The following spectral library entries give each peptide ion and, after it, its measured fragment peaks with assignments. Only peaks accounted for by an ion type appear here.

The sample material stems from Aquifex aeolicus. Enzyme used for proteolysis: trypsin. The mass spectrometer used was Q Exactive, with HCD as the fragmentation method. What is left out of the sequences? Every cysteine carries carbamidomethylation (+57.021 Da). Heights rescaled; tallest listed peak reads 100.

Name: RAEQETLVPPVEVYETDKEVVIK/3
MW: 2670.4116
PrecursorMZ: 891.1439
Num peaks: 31
260.1966 7 y2
294.1806 7 internal-VPP
358.1727 3 b6++
359.2664 3 y3
405.7082 5 b7-H2O++
423.2230 19 internal-PPVE
458.3340 3 y4
464.2479 5 b8++
522.2908 7 y9-NH3++
612.3302 4 y10++
661.8652 3 y11++
715.3355 6 b6
715.4712 5 y6
800.4203 4 a7
824.4461 3 y14++
828.4201 23 b7
863.9656 3 y15-H2O++
872.9712 47 y15++
899.4945 18 a8
927.4877 100 b8
931.5438 5 y8
1060.5841 7 y9
1107.5461 3 b19++
1220.6693 3 b11
1223.6486 12 y10
1322.7198 6 y11
1349.6996 7 b12
1448.7850 4 b13
1451.7643 5 y12
1647.8833 7 y14
1744.9316 11 y15
Confidence: confident, 99%

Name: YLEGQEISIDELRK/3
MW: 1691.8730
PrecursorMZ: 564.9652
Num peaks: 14
200.1395 100 y3-NH3++
249.1596 68 a2
277.1543 17 b2
297.1198 17 internal-EGQ-H2O
315.1294 20 internal-EGQ
545.3427 15 y4
644.3475 16 y11++
660.3669 33 y5
699.8658 16 y12-H2O++
708.8705 28 y12++
773.4492 17 y6
860.4847 79 y7
973.5670 24 y8
1102.6091 18 y9
Confidence: confident, 99%